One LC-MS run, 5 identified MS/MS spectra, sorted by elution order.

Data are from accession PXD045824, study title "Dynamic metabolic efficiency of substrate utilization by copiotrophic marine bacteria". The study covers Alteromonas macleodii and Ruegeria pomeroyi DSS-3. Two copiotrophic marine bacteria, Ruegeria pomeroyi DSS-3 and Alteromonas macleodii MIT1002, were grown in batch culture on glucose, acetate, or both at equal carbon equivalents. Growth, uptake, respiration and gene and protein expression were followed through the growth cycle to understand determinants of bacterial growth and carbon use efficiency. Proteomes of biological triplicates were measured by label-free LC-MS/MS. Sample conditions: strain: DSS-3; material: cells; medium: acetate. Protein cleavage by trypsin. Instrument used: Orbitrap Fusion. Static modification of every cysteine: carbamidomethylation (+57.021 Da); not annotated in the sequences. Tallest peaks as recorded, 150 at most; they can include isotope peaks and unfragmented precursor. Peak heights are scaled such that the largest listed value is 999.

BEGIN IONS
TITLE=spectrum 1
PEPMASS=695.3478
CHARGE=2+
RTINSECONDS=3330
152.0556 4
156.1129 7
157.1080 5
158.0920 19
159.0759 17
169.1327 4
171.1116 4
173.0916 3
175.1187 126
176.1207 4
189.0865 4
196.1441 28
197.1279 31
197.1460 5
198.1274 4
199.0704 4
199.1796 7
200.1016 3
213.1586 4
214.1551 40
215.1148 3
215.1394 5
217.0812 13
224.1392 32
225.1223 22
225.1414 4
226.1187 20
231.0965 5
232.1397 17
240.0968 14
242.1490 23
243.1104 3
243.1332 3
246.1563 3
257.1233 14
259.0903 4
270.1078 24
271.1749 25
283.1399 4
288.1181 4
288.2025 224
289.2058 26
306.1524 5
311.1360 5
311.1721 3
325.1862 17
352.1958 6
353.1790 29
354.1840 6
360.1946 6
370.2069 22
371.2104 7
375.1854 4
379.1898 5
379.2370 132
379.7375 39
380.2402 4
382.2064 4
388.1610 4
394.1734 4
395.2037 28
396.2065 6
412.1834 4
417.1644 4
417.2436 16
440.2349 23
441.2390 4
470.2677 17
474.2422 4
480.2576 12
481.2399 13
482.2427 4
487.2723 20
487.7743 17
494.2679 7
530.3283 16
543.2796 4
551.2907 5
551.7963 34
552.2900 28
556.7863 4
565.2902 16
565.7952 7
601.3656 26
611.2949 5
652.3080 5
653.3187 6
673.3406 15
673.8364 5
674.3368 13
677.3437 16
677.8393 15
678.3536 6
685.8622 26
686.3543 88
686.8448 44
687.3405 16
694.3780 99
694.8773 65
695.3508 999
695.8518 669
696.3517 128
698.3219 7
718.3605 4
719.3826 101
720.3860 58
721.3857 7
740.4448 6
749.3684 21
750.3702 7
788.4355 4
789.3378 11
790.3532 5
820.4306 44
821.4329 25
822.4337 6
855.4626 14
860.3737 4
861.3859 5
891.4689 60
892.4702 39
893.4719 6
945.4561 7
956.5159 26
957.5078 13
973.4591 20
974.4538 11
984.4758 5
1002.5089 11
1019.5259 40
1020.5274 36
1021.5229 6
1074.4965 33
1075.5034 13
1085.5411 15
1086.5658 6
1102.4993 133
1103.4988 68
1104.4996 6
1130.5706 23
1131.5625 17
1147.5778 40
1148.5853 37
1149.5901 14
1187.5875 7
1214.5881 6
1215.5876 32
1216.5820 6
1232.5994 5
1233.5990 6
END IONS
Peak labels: y1 (175.1187), y2 (288.2025), y3 (417.2436), y4 (530.3283), y5 (601.3656), y6^2+ (379.2370), y8^2+ (487.2723), y9^2+ (551.7963), b2 (159.0759), b3 (288.1181), b4 (417.1644), b7 (789.3378), b8 (860.3737), b9 (973.4591), b10 (1102.4993), b11 (1215.5876), y1-H2O (157.1080), y1-NH3 (158.0920), y2-NH3 (271.1749), y6-NH3 (740.4448), y7-NH3 (855.4626), y8-NH3 (956.5159), y9-NH3^2+ (543.2796), y10-NH3 (1214.5881), b3-H2O (270.1078), a9 (945.4561), a11 (1187.5875), p-NH3^2+ (686.8448), p^2+ (695.3508), int. SE-CO (189.0865), int. SE-H2O (199.0704), int. LE-CO (215.1394), int. SE (217.0812), int. LE-H2O (225.1223), int. ET (231.0965), int. LE (243.1332), int. EE (259.0903), int. RALE (470.2677), y1 isotope (176.1207), y2 isotope (289.2058), y6^2+ isotope (379.7375), y6^2+ 2nd isotope (380.2402), y8^2+ isotope (487.7743), p-NH3^2+ isotope (687.3405), p^2+ isotope (695.8518), p^2+ 2nd isotope (696.3517), b9 isotope (974.4538), b10 isotope (1103.4988), b10 2nd isotope (1104.4996), b11 isotope (1216.5820)
Likeliest peptide: ASEETDRALELR
Confidence: good
Other candidates: none close
Theoretical neutral mass: 1388.6896 Da; Precursor error: -6.1 ppm; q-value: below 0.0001; Protein: RNA polymerase-binding transcription factor DksA (dksA, Q5LQH9); Protein positions: 82-93; Neutral mass: 1388.681 Da
Another precursor seems to contribute: QLQQATPQVYGR (2+, m/z 694.87): y2 (232.1397), b2 (242.1490), b3 (370.2069), y3 (395.2037), y4 (494.2679), y6 (719.3826), y7 (820.4306), y8 (891.4689), y9 (1019.5259), y10 (1147.5778)

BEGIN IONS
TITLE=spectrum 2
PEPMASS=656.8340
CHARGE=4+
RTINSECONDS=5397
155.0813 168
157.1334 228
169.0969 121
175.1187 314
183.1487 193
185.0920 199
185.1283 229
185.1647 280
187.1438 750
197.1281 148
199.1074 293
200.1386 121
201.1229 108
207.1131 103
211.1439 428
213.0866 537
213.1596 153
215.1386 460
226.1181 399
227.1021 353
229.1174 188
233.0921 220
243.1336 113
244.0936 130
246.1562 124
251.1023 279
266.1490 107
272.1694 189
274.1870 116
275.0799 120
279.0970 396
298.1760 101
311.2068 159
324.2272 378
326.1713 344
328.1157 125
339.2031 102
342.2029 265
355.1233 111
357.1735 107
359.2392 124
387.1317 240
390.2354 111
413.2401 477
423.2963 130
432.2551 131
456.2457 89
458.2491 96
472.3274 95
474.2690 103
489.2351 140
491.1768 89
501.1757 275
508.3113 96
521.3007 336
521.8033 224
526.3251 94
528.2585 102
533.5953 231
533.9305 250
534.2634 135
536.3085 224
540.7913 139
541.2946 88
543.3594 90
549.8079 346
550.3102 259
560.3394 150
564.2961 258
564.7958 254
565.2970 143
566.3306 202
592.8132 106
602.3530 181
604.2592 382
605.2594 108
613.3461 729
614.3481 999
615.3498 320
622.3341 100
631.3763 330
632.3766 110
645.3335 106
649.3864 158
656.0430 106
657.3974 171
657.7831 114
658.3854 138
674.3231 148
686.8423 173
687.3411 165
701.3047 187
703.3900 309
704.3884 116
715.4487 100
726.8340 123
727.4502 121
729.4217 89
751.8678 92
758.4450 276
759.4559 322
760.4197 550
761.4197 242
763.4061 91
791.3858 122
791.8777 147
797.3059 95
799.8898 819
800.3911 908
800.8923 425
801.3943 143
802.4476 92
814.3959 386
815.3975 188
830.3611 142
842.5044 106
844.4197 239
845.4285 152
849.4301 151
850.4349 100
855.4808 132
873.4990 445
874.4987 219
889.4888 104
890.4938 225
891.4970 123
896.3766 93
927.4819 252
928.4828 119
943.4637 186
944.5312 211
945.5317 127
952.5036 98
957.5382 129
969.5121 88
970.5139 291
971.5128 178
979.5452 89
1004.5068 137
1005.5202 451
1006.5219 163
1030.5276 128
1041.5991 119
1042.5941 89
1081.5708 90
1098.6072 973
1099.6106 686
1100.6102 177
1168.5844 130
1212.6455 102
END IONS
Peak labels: y5 (566.3306), y6 (703.3900), y7 (802.4476), y8 (873.4990), y10 (1098.6072), y10^2+ (549.8079), y11 (1212.6455), y12^2+ (686.8423), y14^2+ (799.8898), y14^3+ (533.5953), y15^2+ (849.4301), b2 (279.0970), b4 (491.1768), b5 (604.2592), b6 (701.3047), b7 (814.3959), b8 (927.4819), y10-NH3 (1081.5708), y14-NH3^2+ (791.3858), a2 (251.1023), int. IPL (324.2272), int. PDI (326.1713), int. DPD (328.1157), int. PEC (387.1317), int. PLIV (423.2963), int. PECN (501.1757), int. PDIPL (536.3085), int. PDIPLI (649.3864), y14^3+ isotope (533.9305), y14^3+ 2nd isotope (534.2634), y10^2+ isotope (550.3102), b5 isotope (605.2594), y12^2+ isotope (687.3411), y6 isotope (704.3884), y14^2+ isotope (800.3911), y14^2+ 2nd isotope (800.8923), y14^2+ 3rd isotope (801.3943), b7 isotope (815.3975), y8 isotope (874.4987), b8 isotope (928.4828), y10 isotope (1099.6106), y10 2nd isotope (1100.6102)
Likeliest peptide: YDPDIPLIVPECNPQAVHGYAKK
Confidence: firm
Other candidates: none close
Theoretical neutral mass: 2623.3105 Da; Precursor error: -1.4 ppm; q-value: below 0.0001; Protein: Aspartate-semialdehyde dehydrogenase (asd, Q5LM52); Protein positions: 100-122; Neutral mass: 2623.307 Da
Another precursor seems to contribute: VLQDQLPPFPR (2+, m/z 655.37): y1 (175.1187), b2 (213.1596), y2 (272.1694), b4 (456.2457), y5 (613.3461), b8 (891.4970), y8 (969.5121)

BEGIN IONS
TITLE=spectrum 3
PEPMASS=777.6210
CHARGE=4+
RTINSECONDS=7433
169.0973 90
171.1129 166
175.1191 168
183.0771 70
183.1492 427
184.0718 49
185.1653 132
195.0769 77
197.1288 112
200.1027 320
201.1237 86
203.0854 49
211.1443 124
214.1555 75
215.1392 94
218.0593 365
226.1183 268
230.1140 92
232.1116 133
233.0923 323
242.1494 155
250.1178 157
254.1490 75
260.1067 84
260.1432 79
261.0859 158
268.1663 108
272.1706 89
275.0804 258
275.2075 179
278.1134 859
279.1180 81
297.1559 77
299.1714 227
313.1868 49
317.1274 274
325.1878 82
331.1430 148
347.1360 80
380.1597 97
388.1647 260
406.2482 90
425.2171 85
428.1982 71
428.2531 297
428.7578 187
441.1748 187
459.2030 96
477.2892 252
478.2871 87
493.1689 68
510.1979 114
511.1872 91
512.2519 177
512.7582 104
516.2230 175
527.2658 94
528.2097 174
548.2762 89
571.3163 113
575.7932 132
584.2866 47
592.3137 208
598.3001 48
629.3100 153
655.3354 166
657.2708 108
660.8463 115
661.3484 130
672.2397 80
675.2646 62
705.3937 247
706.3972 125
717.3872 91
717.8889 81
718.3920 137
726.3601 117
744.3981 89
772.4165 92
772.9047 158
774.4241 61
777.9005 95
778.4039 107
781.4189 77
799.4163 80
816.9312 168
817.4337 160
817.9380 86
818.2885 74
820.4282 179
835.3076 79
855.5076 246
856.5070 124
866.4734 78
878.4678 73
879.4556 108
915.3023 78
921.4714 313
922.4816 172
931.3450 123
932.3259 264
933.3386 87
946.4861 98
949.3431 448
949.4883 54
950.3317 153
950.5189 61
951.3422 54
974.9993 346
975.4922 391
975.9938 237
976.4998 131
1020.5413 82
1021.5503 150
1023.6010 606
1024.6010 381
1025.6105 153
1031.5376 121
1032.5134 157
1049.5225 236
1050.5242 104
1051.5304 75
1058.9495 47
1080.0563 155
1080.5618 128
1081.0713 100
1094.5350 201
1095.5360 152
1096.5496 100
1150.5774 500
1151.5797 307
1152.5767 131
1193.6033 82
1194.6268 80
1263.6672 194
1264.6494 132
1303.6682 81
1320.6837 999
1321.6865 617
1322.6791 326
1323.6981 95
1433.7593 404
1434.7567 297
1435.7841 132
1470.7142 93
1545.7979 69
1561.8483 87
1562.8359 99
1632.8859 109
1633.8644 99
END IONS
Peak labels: y2 (275.2075), y3 (406.2482), y4 (477.2892), y5 (592.3137), y6 (705.3937), y7 (820.4282), y8 (921.4714), y9 (1049.5225), y10 (1150.5774), y10^2+ (575.7932), y11 (1263.6672), y12 (1320.6837), y12^2+ (660.8463), y13 (1433.7593), y13^2+ (717.3872), y14 (1561.8483), y14^2+ (781.4189), y15 (1632.8859), y15^2+ (816.9312), y16^2+ (866.4734), y17^2+ (946.4861), y18^2+ (974.9993), y19^2+ (1031.5376), y20^2+ (1080.0563), b2 (278.1134), b3 (441.1748), b4 (528.2097), b5 (675.2646), b6 (835.3076), b7 (949.3431), y9-NH3 (1032.5134), y12-NH3 (1303.6682), y14-H2O^2+ (772.4165), y14-NH3^2+ (772.9047), b2-H2O (260.1067), b2-NH3 (261.0859), b4-H2O (510.1979), b4-NH3 (511.1872), b5-H2O (657.2708), b6-NH3 (818.2885), b7-H2O (931.3450), b7-NH3 (932.3259), a2 (250.1178), int. IG (171.1129), int. PI-CO (183.1492), int. LT-H2O (197.1288), int. AQ (200.1027), int. AM (203.0854), int. PI (211.1443), int. QI-CO (214.1555), int. LT (215.1392), int. GC (218.0593), int. TQ (230.1140), int. QI (242.1494), int. MK (260.1432), int. PIG (268.1663), int. CN (275.0804), int. VAQ (299.1714), int. AQI (313.1868), int. GCV (317.1274), int. NPI (325.1878), int. IGC (331.1430), int. GCVA (388.1647), int. PIGC (428.1982), int. CVAQ (459.2030), int. PIGCV (527.2658), int. PIGCVA (598.3001), b2 isotope (279.1180), y12^2+ isotope (661.3484), y6 isotope (706.3972), y13^2+ isotope (717.8889), y13^2+ 2nd isotope (718.3920), y15^2+ isotope (817.4337), y15^2+ 2nd isotope (817.9380), y8 isotope (922.4816), y18^2+ isotope (975.4922), y18^2+ 2nd isotope (975.9938), y18^2+ 3rd isotope (976.4998), y9 isotope (1050.5242), y9 2nd isotope (1051.5304), y20^2+ isotope (1080.5618), y20^2+ 2nd isotope (1081.0713), y10 isotope (1151.5797), y10 2nd isotope (1152.5767), y12 isotope (1321.6865), y12 2nd isotope (1322.6791), y13 isotope (1434.7567)
Likeliest peptide: YNYSFCNPIGCVAQIGLTQTDIDAMKK
Confidence: firm
Other candidates: none close
Theoretical neutral mass: 3106.4562 Da; Precursor error: -0.4 ppm; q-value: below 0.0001; Protein: Invasion associated family protein (SPO1933, Q5LS37); Protein positions: 158-184; Neutral mass: 3106.455 Da
Another precursor seems to contribute: AFWHLPEAAAVLPAPGASALIAR (3+, m/z 777.10): y1 (175.1191), b5 (655.3354), y9 (855.5076), y11 (1023.6010), b10 (1094.5350), b11 (1193.6033)

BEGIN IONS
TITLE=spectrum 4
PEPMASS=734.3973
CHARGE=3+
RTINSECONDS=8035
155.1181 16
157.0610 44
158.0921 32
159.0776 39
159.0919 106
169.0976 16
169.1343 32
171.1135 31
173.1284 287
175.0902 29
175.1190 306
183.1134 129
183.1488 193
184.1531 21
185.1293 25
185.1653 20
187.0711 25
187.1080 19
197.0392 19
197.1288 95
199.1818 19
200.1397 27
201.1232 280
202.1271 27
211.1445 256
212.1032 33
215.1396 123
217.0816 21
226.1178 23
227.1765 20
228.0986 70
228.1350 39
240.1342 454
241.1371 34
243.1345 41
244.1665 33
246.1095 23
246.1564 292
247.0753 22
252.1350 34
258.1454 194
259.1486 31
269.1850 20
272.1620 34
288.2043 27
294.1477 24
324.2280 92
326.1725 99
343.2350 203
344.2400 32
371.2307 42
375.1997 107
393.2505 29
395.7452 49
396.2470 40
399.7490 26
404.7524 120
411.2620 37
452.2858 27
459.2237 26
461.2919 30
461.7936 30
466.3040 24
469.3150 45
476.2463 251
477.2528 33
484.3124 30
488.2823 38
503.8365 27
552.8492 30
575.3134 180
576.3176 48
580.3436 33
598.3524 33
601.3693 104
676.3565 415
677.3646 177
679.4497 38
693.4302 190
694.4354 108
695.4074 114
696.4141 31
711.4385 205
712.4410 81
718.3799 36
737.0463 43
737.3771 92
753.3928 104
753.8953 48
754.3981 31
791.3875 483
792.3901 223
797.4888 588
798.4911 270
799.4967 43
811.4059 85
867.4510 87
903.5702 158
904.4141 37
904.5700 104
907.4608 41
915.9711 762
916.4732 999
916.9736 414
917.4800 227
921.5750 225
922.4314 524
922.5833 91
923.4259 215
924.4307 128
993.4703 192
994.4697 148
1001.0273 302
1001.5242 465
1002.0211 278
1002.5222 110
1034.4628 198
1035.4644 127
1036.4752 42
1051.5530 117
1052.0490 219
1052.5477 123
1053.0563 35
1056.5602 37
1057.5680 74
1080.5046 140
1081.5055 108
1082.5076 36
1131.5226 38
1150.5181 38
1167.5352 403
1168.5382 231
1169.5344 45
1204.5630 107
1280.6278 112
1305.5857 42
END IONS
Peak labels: y1 (175.1190), y2 (246.1564), y3 (375.1997), y4 (476.2463), y5 (575.3134), y6 (676.3565), y7 (791.3875), y8 (922.4314), y9 (993.4703), y10 (1080.5046), y11 (1167.5352), y12 (1280.6278), y17^2+ (915.9711), b2 (243.1345), b3 (371.2307), b4 (484.3124), b5 (598.3524), b6 (711.4385), b7^2+ (404.7524), b8 (921.5750), b8^2+ (461.2919), y1-NH3 (158.0921), y4-NH3 (459.2237), y8-H2O (904.4141), y11-NH3 (1150.5181), y14-NH3^2+ (737.3771), y17-NH3^2+ (907.4608), b4-H2O (466.3040), b5-H2O (580.3436), b6-H2O (693.4302), b7-H2O^2+ (395.7452), b8-H2O (903.5702), b8-H2O^2+ (452.2858), a2 (215.1396), a3 (343.2350), int. SA (159.0776), int. LS-CO (173.1284), int. LS-H2O (183.1134), int. IP-CO (183.1488), int. LL-CO (199.1818), int. LN-CO (200.1397), int. LS (201.1232), int. IP (211.1445), int. DT (217.0816), int. LL (227.1765), int. SSA-H2O (228.0986), int. LN (228.1350), int. SSA (246.1095), int. MD (247.0753), int. IPL (324.2280), int. PLLS (411.2620), int. IKLN (469.3150), int. IP-CO isotope (184.1531), int. LS isotope (202.1271), a3 isotope (344.2400), b7-H2O^2+ isotope (396.2470), b8^2+ isotope (461.7936), y4 isotope (477.2528), y5 isotope (576.3176), y6 isotope (677.3646), b6-H2O isotope (694.4354), b6 isotope (712.4410), y7 isotope (792.3901), b8-H2O isotope (904.5700), y17^2+ isotope (916.4732), y17^2+ 2nd isotope (916.9736), y17^2+ 3rd isotope (917.4800), b8 isotope (922.5833), y9 isotope (994.4697), y10 isotope (1081.5055), y10 2nd isotope (1082.5076), y11 isotope (1168.5382), y11 2nd isotope (1169.5344)
Likeliest peptide: EIKLNIPLLSSAMDTVTEAR
Confidence: firm
Other candidates: none close
Theoretical neutral mass: 2200.1773 Da; Precursor error: -3.3 ppm; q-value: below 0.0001; Protein: Inosine-5'-monophosphate dehydrogenase (guaB, Q5LRT5); Protein positions: 35-54; Neutral mass: 2200.170 Da

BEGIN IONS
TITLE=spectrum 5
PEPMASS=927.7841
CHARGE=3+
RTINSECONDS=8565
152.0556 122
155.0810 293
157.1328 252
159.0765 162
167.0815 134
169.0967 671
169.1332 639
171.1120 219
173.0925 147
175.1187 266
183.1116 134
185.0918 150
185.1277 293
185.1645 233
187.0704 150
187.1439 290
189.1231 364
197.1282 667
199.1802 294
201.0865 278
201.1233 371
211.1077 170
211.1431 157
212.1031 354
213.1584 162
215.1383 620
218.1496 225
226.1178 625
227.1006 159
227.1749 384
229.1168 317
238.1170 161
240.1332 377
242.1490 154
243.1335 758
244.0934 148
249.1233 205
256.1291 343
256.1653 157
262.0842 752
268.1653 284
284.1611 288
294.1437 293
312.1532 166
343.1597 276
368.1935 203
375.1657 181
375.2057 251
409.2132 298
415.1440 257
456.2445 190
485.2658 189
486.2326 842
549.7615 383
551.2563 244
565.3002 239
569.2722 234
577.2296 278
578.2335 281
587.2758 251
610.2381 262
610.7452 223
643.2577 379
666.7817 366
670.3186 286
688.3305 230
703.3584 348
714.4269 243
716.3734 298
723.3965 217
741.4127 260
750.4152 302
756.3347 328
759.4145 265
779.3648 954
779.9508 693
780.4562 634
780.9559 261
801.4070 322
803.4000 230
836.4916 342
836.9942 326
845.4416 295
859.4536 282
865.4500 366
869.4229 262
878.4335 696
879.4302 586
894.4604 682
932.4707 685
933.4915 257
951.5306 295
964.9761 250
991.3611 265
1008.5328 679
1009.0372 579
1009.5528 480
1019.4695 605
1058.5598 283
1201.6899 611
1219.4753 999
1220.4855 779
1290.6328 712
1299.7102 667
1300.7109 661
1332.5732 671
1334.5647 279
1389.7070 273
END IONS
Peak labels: y2 (189.1231), y9 (894.4604), b2 (262.0842), b3 (375.1657), b5 (577.2296), b9 (991.3611), b11 (1219.4753), b12 (1332.5732), y2-H2O (171.1120), b11 isotope (1220.4855)
Likeliest peptide: TCLSDPSDDVELLEVTLPGTFTTTLG
Confidence: good
Other candidates: none close
Theoretical neutral mass: 2780.3314 Da; Precursor error: -0.3 ppm; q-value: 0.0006; Protein: Cupin type-2 domain-containing protein (SPO2931, Q5LPB7); Protein positions: 369-394; Neutral mass: 2780.330 Da